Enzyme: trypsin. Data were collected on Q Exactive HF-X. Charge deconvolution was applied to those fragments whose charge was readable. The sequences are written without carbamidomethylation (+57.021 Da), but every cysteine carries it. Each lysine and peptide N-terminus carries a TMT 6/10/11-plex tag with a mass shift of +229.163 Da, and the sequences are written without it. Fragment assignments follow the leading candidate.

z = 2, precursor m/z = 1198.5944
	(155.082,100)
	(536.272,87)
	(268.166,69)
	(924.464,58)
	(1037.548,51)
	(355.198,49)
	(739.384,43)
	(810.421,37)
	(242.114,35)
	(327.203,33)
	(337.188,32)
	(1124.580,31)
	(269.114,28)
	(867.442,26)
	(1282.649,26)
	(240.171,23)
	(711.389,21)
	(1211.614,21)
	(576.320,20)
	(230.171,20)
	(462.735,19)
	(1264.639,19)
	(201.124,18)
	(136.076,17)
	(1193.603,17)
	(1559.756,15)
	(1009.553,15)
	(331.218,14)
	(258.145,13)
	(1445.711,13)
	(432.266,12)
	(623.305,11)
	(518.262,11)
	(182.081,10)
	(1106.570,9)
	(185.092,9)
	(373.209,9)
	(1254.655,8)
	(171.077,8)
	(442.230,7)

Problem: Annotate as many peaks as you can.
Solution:
  182.081 y1
  269.114 y2
  536.272 y5
  623.305 y6
  331.218 b1
  432.266 b2
  576.320 b4
  739.384 b5
  810.421 b6
  867.442 b7
  924.464 b8
  1037.548 b9
  1124.580 b10
  1211.614 b11
  1282.649 b12
  1445.711 b13
  1559.756 b15
  518.262 y5-H2O
  1106.570 b10-H2O
  1193.603 b11-H2O
  1264.639 b12-H2O
  711.389 a5
  1009.553 a9
  1254.655 a12
  155.082 int PG
  185.092 int SP
  201.124 int LS
  242.114 int SPG
  258.145 int GLS
  268.166 int PGL
  355.198 int SPGL
  136.076 imm. Y
  230.171 intact tag

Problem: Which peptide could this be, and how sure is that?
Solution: TTSGYAGGLSSAYGGLTSPGLSY (0.99)

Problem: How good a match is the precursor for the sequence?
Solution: The calculated m/z comes out at 1198.5946, for an error of -0.2 ppm.